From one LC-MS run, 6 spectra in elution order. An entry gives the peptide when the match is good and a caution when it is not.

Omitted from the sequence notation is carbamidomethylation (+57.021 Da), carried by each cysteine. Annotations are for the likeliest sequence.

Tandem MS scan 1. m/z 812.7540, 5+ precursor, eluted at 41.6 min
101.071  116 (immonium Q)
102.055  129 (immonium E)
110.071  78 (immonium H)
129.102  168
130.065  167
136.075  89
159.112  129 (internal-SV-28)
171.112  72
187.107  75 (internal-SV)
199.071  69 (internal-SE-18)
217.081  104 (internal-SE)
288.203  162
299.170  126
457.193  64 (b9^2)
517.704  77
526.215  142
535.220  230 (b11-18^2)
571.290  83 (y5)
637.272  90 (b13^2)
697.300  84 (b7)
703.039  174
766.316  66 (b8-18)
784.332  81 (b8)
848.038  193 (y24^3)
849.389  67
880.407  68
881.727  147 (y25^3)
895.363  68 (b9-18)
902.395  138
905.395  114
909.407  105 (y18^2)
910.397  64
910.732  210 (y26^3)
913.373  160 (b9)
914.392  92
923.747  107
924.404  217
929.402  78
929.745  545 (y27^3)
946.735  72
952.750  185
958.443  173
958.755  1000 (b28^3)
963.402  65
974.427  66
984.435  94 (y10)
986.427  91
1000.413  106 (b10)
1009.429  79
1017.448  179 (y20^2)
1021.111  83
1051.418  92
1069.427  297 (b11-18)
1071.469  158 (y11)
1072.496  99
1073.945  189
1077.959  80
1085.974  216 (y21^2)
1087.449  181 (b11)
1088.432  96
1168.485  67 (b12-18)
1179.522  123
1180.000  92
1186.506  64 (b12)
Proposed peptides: {"GSAGHWTSESSVSGSTGQWHSESGSFRPDSPGSGN(+0.98)ARPNN": "75%", "GSAGHWTSESSVSGSTGQWHSESGSFRPDSPGSGNARPNN(+0.98)": "5%", "GSAGHWTSESSVSGSTGQWHSESGSFRPDSPGSGNARPN(+0.98)N": "5%"}
Taxon: Homo sapiens

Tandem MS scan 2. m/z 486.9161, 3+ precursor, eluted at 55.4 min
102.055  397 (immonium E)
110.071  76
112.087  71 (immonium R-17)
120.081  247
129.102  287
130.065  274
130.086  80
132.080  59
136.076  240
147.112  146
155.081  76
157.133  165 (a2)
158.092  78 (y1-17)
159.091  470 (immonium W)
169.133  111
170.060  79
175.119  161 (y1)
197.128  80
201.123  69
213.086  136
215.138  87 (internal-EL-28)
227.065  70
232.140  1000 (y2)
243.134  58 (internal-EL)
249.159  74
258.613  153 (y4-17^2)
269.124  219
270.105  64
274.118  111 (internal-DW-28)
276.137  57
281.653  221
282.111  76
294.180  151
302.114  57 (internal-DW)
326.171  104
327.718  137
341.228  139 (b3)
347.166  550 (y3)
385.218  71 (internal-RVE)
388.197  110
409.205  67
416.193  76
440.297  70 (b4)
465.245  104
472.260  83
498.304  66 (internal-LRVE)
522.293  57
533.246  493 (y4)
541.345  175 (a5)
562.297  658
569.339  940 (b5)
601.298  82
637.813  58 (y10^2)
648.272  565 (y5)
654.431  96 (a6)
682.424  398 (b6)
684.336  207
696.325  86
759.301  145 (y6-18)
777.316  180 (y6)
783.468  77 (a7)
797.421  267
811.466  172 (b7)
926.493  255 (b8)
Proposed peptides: {"ALRVELEDWN(+0.98)GR": "99%"}
Modified residues: deamidation on N10
Taxon: Homo sapiens

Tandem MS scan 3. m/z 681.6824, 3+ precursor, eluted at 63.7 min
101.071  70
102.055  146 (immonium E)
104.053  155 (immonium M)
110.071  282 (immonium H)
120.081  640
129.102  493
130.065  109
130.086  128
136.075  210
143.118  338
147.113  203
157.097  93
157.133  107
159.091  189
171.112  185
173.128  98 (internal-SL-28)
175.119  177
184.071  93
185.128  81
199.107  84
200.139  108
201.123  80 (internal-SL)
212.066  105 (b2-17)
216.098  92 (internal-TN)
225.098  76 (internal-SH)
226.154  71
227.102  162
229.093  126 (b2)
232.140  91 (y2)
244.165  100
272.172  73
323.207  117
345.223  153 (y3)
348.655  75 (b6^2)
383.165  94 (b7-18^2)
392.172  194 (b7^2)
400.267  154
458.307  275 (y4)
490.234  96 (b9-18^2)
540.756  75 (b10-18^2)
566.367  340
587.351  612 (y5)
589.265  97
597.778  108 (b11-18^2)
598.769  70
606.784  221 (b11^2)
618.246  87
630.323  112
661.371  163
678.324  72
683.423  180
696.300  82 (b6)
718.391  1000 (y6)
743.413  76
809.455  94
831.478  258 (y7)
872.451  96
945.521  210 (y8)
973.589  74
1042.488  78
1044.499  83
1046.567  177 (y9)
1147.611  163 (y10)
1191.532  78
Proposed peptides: {"NNKDSHSLTTNIMEILRG": "99%"}
Modified residues: none
Taxon: Homo sapiens

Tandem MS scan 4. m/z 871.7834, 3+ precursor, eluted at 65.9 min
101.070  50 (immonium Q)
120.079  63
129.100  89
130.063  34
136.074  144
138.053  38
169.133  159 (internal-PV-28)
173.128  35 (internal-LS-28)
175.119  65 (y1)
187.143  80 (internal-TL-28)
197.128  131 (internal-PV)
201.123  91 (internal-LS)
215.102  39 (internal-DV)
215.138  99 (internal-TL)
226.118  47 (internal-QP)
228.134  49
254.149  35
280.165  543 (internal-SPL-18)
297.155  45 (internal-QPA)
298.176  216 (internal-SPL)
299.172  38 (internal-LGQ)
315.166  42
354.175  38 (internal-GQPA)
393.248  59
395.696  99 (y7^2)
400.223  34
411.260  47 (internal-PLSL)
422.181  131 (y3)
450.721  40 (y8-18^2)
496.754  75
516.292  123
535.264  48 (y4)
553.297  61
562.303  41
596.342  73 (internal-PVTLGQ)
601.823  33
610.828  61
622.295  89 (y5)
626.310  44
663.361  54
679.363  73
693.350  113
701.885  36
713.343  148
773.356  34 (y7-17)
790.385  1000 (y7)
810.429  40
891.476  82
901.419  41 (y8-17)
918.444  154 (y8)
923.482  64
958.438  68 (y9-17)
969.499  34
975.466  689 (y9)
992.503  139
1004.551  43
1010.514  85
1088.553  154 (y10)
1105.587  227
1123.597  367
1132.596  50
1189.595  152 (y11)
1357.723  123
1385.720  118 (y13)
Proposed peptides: {"GDVVMTQSPLSLPVTLGQPASISCR": "90%"}
Modified residues: only the fixed ones

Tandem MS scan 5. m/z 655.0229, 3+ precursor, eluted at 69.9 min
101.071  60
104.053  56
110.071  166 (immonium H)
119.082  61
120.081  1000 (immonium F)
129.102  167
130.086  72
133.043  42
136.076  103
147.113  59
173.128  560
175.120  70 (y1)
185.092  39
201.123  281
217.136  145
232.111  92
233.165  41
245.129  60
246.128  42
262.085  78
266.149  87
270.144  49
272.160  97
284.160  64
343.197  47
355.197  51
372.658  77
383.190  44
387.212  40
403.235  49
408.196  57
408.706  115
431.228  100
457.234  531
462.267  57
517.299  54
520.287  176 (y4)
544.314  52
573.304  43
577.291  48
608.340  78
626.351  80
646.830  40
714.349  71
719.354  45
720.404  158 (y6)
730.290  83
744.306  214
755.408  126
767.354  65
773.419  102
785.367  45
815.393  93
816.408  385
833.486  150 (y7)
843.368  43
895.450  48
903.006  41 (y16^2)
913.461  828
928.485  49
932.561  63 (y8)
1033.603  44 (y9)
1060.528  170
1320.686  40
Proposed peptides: {"(+43.01)-DPVHTISHTVISLPTFR": "90%"}
Modified residues: carbamylation on the N-terminus
Taxon: Homo sapiens

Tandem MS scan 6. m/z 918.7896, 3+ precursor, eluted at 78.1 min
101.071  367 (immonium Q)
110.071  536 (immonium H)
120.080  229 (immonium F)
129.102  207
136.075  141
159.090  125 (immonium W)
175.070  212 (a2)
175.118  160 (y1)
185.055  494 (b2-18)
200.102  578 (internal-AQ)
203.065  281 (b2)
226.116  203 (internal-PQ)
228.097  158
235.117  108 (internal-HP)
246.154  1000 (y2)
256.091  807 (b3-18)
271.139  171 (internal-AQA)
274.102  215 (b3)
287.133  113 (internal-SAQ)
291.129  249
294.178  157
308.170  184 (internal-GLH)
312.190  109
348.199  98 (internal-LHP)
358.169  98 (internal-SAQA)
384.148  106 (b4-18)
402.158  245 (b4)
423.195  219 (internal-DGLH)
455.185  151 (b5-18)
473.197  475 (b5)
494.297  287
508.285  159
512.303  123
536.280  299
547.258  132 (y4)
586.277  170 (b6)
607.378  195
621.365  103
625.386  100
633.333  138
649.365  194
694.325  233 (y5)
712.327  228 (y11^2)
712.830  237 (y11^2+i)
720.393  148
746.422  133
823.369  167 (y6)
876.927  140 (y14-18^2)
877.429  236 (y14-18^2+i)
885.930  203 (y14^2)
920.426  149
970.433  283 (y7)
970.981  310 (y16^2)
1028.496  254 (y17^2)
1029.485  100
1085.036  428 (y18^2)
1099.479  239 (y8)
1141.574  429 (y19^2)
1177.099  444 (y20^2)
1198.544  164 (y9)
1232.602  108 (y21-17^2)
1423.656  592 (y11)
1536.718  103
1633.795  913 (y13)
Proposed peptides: {"DSAQALLDGLHPLPQVEFEFWDAR": "99%"}
Modified residues: none

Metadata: Sample species: Homo sapiens. Sample conditions: material: ejaculated spermatozoa. Acquired with HCD fragmentation.